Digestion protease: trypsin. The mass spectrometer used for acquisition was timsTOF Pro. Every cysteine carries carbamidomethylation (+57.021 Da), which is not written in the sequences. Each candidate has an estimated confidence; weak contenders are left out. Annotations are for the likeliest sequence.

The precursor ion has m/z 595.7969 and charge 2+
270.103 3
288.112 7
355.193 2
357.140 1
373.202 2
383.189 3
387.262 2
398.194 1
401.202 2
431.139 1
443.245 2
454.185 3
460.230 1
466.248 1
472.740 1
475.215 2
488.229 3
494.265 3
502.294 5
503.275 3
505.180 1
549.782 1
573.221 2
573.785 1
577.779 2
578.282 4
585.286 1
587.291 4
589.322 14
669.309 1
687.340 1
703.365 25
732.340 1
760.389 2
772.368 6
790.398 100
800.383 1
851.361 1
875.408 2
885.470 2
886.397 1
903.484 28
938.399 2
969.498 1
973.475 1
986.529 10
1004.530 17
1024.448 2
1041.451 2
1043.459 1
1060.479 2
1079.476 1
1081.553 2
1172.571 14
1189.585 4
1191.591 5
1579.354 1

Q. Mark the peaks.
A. y(3) 387.262, y(4) 502.294, y(5) 589.322, y(6) 703.365, y(7) 790.398, y(8) 903.484, y(9) 1004.530, b(3) 288.112, b(4) 401.202, b(5) 488.229, y(8)-H2O 885.470, y(8)-H2O(2+) 443.245, y(9)-H2O 986.529, b(3)-H2O 270.103, b(4)-H2O 383.189, a(4) 373.202, p-NH3(2+) 587.291

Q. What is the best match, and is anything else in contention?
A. {"GETLSNSDVIR": "99%"}

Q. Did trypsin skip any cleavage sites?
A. No, none.

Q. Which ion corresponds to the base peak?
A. It is y(7) at m/z 790.398: the last 7 residues (SNSDVIR), charge 1+.

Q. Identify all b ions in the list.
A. b3, b4 and b5.